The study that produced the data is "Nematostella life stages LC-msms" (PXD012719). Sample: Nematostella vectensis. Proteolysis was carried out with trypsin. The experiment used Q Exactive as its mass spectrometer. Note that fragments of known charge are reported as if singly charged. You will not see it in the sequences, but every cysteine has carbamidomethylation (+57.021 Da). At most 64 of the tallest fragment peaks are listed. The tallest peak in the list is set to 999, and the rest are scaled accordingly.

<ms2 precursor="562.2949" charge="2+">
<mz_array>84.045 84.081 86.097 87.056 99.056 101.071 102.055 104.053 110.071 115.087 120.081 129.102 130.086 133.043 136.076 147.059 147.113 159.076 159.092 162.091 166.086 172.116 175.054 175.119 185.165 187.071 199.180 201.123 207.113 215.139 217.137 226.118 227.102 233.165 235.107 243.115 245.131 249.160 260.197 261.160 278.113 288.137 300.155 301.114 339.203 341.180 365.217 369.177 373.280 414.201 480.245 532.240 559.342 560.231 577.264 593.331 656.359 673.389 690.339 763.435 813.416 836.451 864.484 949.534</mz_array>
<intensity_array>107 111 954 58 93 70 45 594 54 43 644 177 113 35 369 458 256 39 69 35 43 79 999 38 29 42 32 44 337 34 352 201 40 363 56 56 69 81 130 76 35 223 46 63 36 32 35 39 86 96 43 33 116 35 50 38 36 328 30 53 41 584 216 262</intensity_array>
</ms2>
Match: [Carbamyl]-MLYNGELLK
Reliability: 90%
Not ruled out: none
Intensity explained: 63%
Bonds covered: 7 of 8
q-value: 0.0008
Neutral mass: 1122.575 Da
Peak labels: 147.113 = y1, 260.197 = y2, 373.280 = y3, 559.342 = y5, 673.389 = y6, 836.451 = y7, 949.534 = y8, 175.054 = b1, 288.137 = b2, 129.102 = y1-H2O, 130.086 = y1-NH3, 656.359 = y6-NH3, 147.059 = a1, 159.076 = internal GE-CO, 187.071 = internal GE, 278.113 = internal YN, 300.155 = internal GEL, 301.114 = internal NGE, 414.201 = internal NGEL, 84.045 = Imm-E-H2O, 84.081 = Imm-K-NH3, 86.097 = Imm-L/I, 87.056 = Imm-N, 102.055 = Imm-E, 104.053 = Imm-M, 136.076 = Imm-Y